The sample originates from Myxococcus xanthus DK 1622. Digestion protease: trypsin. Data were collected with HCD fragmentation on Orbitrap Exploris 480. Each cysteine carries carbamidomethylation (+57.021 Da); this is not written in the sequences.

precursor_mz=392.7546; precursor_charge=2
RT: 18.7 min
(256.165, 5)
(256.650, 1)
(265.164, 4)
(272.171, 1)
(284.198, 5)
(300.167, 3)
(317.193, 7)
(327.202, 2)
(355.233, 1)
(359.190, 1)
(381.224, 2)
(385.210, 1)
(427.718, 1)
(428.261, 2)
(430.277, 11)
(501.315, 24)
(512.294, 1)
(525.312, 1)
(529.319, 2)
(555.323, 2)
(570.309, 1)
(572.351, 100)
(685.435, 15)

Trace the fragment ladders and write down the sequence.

A precursor at m/z 392.7546 with charge 2+ means a neutral mass of 783.495 Da.

y series, C-terminal residue first, counted from water plus a proton (19.018):
y(n) 317.193: +298.175 = a gap, not read here
y(n) 430.277: +113.084 = L/I
y(n) 501.315: +71.038 = A
y(n) 572.351: +71.036 = A
y(n) 685.435: +113.084 = L/I
Step from the last y ion to MH+: 99.07 = V

Stepping through the b ions from the N-terminus, beginning from a proton (1.007):
b(n) 284.198: +283.191 = a gap, not read here
b(n) 355.233: +71.035 = A

Result: VLAAL{298.175}, incomplete where a mass is shown. Any L could be I.

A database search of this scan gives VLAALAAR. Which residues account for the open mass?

- AAR: calculated 298.175, observed 298.175
The peptide's calculated mass is 783.497 Da.

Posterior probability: 99%
Annotation:
317.193 → y3
430.277 → y4
501.315 → y5
572.351 → y6
685.435 → y7
284.198 → b3
355.233 → b4
300.167 → y3-NH3
555.323 → y6-NH3
256.165 → int LAA
327.202 → int AALA